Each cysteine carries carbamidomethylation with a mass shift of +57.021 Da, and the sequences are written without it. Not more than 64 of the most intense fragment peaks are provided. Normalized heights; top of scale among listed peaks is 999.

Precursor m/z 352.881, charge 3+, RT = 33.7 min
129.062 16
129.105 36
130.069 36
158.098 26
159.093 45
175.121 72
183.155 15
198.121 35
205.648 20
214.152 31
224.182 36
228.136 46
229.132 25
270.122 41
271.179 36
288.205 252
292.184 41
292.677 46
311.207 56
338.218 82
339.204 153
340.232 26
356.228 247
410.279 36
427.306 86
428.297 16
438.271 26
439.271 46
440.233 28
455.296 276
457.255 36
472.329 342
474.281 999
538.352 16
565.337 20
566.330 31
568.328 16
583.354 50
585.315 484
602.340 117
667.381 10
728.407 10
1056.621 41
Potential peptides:
* KLNVQWLR, high
Monoisotopic mass: 1055.6240 Da
Explained intensity: 77%
Bonds covered: 5 of 7
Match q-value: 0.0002
Order not shown by the fragments: K1-N3
Matched peaks: 159.09 imm. W, 175.12 y(1), 228.14 LN internal, 229.13 y(3)-NH3²⁺, 271.18 y(2)-NH3, 288.21 y(2), 292.18 b(5)²⁺, 338.22 b(3)-H2O, 339.20 b(3)-NH3, 356.23 b(3), 427.31 a(4), 438.27 b(4)-NH3, 455.30 b(4), 457.26 y(3)-NH3, 474.28 y(3), 565.34 b(5)-H2O, 566.33 b(5)-NH3, 583.35 b(5), 585.32 y(4)-NH3, 602.34 y(4), 1056.62 precursor

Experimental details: Proteins were subjected to digestion with trypsin.